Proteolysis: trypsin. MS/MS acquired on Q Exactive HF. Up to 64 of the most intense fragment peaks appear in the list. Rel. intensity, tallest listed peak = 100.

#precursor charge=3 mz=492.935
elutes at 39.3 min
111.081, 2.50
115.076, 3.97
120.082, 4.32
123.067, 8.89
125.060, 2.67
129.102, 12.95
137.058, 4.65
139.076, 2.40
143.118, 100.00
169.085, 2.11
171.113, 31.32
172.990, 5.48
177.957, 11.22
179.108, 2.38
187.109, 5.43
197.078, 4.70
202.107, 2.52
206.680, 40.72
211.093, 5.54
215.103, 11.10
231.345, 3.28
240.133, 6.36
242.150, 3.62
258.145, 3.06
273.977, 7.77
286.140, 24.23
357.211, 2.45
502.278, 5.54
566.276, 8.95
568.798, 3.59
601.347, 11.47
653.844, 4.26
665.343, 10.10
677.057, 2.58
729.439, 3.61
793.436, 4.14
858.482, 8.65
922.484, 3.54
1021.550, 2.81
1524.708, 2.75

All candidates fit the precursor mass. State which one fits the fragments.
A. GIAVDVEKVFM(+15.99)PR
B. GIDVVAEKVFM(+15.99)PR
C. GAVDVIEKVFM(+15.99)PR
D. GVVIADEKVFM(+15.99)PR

A fits best.

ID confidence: secure
Peak annotations: 566.28 y4, 665.34 y5, 793.44 y6, 922.48 y7, 1021.55 y8, 568.80 y9++, 653.84 y11++, 171.11 b2, 242.15 b3, 601.35 y5-CH4SO, 729.44 y6-CH4SO, 858.48 y7-CH4SO, 502.28 y8-H2O++, 143.12 a2, 187.11 int(VD-CO), 215.10 int(VD), 240.13 int(EK-H2O), 258.15 int(EK), 286.14 int(AVD), 357.21 int(VEK), 120.08 immonium F